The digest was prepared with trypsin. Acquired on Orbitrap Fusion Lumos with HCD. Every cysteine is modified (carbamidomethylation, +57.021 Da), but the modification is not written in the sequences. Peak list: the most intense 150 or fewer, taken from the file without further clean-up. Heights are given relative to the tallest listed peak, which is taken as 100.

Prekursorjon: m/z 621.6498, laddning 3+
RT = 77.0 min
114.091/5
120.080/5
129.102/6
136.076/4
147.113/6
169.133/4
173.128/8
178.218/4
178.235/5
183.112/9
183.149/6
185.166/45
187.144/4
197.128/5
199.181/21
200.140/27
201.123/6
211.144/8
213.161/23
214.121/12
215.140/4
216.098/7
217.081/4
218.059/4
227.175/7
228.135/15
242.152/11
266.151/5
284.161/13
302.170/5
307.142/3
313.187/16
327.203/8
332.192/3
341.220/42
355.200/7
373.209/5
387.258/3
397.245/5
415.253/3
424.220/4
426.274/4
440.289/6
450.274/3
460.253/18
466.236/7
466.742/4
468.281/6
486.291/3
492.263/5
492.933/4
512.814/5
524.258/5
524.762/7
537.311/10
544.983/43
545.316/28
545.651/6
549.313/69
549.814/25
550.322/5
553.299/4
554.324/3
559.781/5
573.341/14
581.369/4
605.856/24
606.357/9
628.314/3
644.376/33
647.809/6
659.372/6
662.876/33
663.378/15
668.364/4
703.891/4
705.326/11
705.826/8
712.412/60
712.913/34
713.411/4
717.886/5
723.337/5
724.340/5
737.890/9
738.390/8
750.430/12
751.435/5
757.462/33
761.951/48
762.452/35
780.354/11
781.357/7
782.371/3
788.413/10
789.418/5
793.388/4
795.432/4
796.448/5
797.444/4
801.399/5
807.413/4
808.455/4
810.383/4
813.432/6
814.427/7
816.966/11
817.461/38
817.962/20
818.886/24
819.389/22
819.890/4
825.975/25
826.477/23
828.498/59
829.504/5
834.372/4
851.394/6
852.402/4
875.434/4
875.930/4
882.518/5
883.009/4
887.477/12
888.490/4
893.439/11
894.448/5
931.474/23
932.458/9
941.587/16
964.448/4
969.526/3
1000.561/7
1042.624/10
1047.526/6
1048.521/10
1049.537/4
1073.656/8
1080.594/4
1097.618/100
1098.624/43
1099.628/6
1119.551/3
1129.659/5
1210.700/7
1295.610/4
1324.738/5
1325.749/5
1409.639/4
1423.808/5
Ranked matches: {"LINIDFTDPEESRWK": 0.99}
Modified residues: none
Chemical formula: C84H127N21O27
Theoretical neutral mass: 1861.9210 Da
Precursor mass error: +3.5 ppm
Explained intensity: 14%
Cleavages seen: 8 of 14
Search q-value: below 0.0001
Peak assignments: b(3)+ (341.220) | b(7)+ (817.461) | y(13)++ (818.886) | y(7)+ (931.474) | y(13)++ iso1 (819.389) | a(2)+ (199.181) | y(11)++ (705.326) | b(8)+ (932.458) | y(11)++ iso1 (705.826) | y(7)++ (466.236) | b(2)+ (227.175) | y(1)+ (147.113) | y(10)++ (647.809) | y(1)-H2O+ (129.102) | immonium F (120.080) | y(11)+ (1409.639) | y(7)++ iso1 (466.742) | y(13)++ iso2 (819.890) | y(14)++ (875.434) | y(14)++ iso1 (875.930) | y(13)-NH3++ (810.383)
Probable co-eluting peptide: LSTIALALGVER, 2+, precursor 621.88. Ions: b(2)+ (201.123) | b(3)+ (302.170) | b(4)+ (415.253) | y(4)+ (460.253) | b(5)+ (486.291) | y(5)+ (573.341) | y(6)+ (644.376) | y(7)+ (757.462) | y(8)+ (828.498) | y(9)+ (941.587) | y(10)+ (1042.624) | y(11)+ (1129.659)